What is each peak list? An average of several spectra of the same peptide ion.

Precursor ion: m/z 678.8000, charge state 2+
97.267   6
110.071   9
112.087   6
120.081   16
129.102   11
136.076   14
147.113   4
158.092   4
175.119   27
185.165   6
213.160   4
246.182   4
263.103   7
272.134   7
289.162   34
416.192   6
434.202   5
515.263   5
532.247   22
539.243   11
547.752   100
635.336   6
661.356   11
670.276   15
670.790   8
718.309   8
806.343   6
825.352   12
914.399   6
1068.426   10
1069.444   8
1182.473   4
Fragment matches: {"175.12": "y1", "289.16": "y2", "532.25": "y4", "718.31": "y6", "547.75": "y9 2+", "263.10": "b2", "825.35": "b7", "1068.43": "b9", "1182.47": "b10", "158.09": "y1-NH3", "272.13": "y2-NH3", "914.40": "y8-NH3", "539.24": "y9-NH3 2+", "112.09": "imm. R-NH3", "120.08": "imm. F", "136.08": "imm. Y", "1069.44": "b9 iso1"}
Proposed sequence: FDYGRADNENR
Posterior probability: 99%
Chemical formula: C56H81N19O21 | Intensity explained: 74% | Organism: Escherichia coli | Order taken from the database: F1-D2, Y3-R5, A6-D7, N8-E9

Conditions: The sample originates from Escherichia coli. Fragmented using HCD.